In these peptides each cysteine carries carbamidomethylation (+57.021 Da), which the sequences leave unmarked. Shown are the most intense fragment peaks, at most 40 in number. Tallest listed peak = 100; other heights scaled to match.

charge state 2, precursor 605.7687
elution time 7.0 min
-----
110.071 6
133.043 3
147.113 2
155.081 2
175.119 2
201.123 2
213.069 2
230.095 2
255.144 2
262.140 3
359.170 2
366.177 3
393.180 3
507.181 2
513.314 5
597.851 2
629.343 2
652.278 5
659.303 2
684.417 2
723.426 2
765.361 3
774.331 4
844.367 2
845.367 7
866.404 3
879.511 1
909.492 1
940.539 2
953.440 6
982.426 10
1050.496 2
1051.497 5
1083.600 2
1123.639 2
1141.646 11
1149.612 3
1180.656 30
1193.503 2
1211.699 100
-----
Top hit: CPSTICVMDK, very likely
Modified residues: only the fixed ones; Molecular formula: C48H83N13O17S3; Share of listed intensity explained: 12%; Bond coverage: 8 of 9; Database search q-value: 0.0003; Precursor neutral mass: 1209.523 Da
Identified fragments: {"953.440": "y8", "652.278": "y5", "866.404": "y7", "765.361": "y6", "393.180": "y3", "262.140": "y2", "133.043": "a1", "1050.496": "y9", "147.113": "y1", "230.095": "a2"}

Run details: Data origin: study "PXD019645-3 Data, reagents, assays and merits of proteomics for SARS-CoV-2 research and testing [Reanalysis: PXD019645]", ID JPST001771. Sample details: material: cells. Proteins were subjected to digestion with trypsin. MS used: Orbitrap Fusion Lumos.